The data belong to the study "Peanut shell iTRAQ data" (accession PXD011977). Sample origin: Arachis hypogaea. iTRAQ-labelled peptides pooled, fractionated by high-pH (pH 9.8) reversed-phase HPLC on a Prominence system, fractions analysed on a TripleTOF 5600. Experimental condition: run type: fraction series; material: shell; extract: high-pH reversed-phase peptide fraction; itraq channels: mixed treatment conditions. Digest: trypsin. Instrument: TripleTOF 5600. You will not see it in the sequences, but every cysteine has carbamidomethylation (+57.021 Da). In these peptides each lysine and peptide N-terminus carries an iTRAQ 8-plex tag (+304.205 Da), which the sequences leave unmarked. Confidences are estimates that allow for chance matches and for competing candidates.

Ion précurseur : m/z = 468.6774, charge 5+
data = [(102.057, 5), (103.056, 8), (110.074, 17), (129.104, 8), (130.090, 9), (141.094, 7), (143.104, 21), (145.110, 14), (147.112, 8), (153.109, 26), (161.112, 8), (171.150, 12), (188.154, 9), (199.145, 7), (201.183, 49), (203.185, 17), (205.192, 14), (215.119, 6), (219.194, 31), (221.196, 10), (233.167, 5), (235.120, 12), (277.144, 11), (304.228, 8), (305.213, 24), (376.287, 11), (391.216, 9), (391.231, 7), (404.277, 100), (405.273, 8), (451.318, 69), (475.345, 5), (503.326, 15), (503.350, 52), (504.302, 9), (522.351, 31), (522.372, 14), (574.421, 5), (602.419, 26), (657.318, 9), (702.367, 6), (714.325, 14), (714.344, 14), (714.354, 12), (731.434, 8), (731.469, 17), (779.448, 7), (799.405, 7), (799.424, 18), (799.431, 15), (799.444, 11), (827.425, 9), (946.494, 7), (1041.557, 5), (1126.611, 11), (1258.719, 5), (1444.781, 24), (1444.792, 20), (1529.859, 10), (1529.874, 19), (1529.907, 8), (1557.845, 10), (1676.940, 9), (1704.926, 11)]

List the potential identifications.
VVVEPHRHEGIFIAK (0.99)

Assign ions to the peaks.
110.074  imm H
305.213  whole tag
376.287  a1
404.277  b1
451.318  y1
475.345  a2
503.350  b2
522.351  y2
574.421  a3
602.419  b3
657.318  int PHRHE
714.344  int PHRHEG
731.469  b4
779.448  b11^2
1258.719  b8
1444.792  b10
1704.926  b12

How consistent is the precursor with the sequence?
m/z (calc) = 468.6820; error = -9.8 ppm.